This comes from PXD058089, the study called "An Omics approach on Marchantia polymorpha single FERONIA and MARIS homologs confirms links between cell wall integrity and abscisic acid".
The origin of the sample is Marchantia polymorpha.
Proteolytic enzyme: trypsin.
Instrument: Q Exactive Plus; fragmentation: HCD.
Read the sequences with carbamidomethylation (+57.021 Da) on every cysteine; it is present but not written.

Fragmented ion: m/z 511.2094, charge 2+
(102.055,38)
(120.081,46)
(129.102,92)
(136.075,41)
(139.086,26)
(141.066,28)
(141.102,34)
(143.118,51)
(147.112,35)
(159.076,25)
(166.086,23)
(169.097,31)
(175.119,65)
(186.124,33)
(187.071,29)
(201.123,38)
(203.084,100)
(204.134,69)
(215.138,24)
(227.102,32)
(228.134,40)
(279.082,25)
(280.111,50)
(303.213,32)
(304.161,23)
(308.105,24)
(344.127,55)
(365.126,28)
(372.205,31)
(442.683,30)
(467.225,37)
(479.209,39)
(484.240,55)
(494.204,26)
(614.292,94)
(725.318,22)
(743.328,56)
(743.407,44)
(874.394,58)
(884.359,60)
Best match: MM(+15.99)EFYER
Match probability: 50%
Competing matches: M(+15.99)MEFYER (50%)
The site of the modification is ambiguous.
Protein: NADH dehydrogenase [ubiquinone] iron-sulfur protein 2 (AXG93_3036s1170, A0A176W783) | Neutral mass: 1020.404 Da
Fragment assignments, assuming the first:
614.292 y4
175.119 y1
743.328 y5
344.127 b3-CH4SO
120.081 immonium F
136.075 immonium Y
479.209 parent-CH4SO++
102.055 immonium E
467.225 y3
279.082 b2
304.161 y2
725.318 y5-H2O